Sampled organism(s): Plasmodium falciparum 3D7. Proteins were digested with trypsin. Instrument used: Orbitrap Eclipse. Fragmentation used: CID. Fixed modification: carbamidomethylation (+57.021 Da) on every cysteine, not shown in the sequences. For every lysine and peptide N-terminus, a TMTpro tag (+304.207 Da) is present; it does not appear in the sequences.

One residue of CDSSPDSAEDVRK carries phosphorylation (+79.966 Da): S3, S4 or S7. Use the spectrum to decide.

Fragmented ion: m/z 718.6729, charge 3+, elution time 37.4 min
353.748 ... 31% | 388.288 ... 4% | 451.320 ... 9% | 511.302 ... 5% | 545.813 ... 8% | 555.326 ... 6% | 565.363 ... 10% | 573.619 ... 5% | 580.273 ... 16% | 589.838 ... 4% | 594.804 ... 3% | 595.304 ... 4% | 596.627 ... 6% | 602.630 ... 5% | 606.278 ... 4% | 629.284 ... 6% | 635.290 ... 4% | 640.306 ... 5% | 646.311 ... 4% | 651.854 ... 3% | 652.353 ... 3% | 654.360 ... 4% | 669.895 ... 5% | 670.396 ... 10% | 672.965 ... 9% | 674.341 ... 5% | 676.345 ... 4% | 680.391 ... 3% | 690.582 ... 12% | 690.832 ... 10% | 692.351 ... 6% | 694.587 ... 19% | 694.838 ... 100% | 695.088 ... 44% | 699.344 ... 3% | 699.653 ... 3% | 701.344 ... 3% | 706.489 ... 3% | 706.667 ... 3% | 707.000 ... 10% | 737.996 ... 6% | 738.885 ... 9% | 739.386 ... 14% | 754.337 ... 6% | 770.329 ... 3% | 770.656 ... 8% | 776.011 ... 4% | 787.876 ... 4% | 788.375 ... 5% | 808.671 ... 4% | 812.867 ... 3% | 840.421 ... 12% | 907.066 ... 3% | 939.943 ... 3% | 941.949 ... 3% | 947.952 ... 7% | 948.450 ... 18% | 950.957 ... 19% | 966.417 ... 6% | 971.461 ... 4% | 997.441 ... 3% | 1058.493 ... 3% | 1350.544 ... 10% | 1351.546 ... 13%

S7 bears the modification, and the peptide is CDSSPDS(ph)AEDVRK. Judged by y7++ at 594.804, b4 at 754.337 and b6 at 966.417, the fit is to S7 and not to S4. Modification at S7 explains y7++ at 594.804, b4 at 754.337 and b6 at 966.417; modification at S3 does not.

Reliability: 0.99
Peak labels: y3++ (353.748); y1 (451.320); y6++ (511.302); y7-H3PO4++ (545.813); b2 (580.273); y7++ (594.804); y7++ M+1 (595.304); y9-H3PO4++ (651.854); y9-H3PO4++ M+1 (652.353); y3 (706.489); y11-H3PO4++ (738.885); y11-H3PO4++ M+1 (739.386); b4 (754.337); y11++ (787.876); y11++ M+1 (788.375); b6 (966.417); b10-H3PO4 (1350.544); b10-H3PO4 M+1 (1351.546)